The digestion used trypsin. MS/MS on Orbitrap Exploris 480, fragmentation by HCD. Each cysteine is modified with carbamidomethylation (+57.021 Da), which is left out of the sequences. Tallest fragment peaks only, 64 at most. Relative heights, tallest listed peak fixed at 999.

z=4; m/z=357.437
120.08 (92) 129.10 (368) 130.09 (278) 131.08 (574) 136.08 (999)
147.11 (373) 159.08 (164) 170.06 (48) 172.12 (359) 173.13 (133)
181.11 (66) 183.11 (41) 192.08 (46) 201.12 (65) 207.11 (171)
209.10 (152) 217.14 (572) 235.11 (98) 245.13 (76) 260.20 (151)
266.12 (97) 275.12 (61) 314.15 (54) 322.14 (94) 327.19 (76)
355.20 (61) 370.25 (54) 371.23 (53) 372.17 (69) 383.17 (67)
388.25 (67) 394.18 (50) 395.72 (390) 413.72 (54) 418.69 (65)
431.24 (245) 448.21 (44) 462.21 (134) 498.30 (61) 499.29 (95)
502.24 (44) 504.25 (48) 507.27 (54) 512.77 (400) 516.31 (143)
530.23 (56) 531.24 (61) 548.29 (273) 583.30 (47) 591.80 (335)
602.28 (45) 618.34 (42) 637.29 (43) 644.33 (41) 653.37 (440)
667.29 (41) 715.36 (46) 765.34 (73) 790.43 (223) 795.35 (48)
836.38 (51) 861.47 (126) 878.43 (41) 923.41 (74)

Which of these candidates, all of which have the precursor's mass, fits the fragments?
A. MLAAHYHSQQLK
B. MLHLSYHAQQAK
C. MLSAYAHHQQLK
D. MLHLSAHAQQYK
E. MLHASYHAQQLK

C

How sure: confident
Peaks accounted for: 136.08 -> Y immonium, 131.08 -> internal SA-CO, 217.14 -> a2, 653.37 -> y5, 512.77 -> y8²⁺, 395.72 -> y6²⁺, 147.11 -> y1, 129.10 -> y1-H2O, 591.80 -> y10²⁺, 130.09 -> y1-NH3, 548.29 -> y9²⁺, 431.24 -> y7²⁺, 790.43 -> y6, 207.11 -> internal AY-CO, 159.08 -> internal SA, 209.10 -> internal AH, 260.20 -> y2, 516.31 -> y4, 173.13 -> internal LS-CO, 861.47 -> y7, 235.11 -> internal AY, 266.12 -> internal HQ, 499.29 -> y4-NH3, 322.14 -> internal SAY, 327.19 -> y5²⁺, 245.13 -> b2, 372.17 -> internal YAH, 388.25 -> y3, 181.11 -> internal AH-CO, 201.12 -> internal LS, 498.30 -> y4-H2O, 531.24 -> internal HHQQ, 275.12 -> internal HH, 507.27 -> internal HQQL, 314.15 -> b3-H2O, 370.25 -> y3-H2O, 371.23 -> y3-NH3, 394.18 -> internal HQQ, 504.25 -> y8-NH3²⁺, 183.11 -> internal LS-H2O